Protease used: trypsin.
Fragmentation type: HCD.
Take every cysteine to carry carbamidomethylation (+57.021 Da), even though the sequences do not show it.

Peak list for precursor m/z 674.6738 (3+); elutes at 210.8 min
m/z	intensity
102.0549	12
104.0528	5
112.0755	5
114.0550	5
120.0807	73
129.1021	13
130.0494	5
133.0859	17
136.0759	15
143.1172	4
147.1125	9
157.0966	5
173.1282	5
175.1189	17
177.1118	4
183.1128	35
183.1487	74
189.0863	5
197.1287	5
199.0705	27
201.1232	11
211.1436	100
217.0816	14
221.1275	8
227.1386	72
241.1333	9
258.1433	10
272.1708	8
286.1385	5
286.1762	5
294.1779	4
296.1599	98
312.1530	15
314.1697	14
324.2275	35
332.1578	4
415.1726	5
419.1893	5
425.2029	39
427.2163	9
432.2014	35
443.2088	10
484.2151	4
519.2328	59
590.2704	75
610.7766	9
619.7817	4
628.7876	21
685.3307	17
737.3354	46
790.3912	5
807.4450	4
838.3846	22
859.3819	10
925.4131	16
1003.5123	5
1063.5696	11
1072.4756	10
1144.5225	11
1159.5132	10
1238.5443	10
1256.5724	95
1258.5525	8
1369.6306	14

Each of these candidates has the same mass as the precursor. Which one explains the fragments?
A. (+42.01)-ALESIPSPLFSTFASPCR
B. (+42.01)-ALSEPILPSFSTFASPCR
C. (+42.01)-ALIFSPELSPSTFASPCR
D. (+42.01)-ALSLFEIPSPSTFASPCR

(+42.01)-ALSEPILPSFSTFASPCR, option B.

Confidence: 99%
Peak annotations:
102.05: E immonium
114.06: b1
120.08: F immonium
173.13: int(LS-28)
175.12: y1
183.11: int(LS-18)
183.15: int(PI-28)
189.09: int(ST)
199.07: int(SE-18)
201.12: int(LS)
211.14: int(PI)
217.08: int(SE)
227.14: b2
286.18: a3
296.16: b3-18
314.17: b3
324.23: int(PIL)
332.16: int(PSF)
415.17: y3-17
419.19: int(PSFS)
425.20: b4-18
427.22: int(LSEP)
432.20: y3
443.21: b4
519.23: y4
590.27: y5
619.78: y11-18^2+
628.79: y11^2+
685.33: y12^2+
737.34: y6
790.39: y14^2+
838.38: y7
925.41: y8
1072.48: y9
1159.51: y10
1238.54: y11-18
1256.57: y11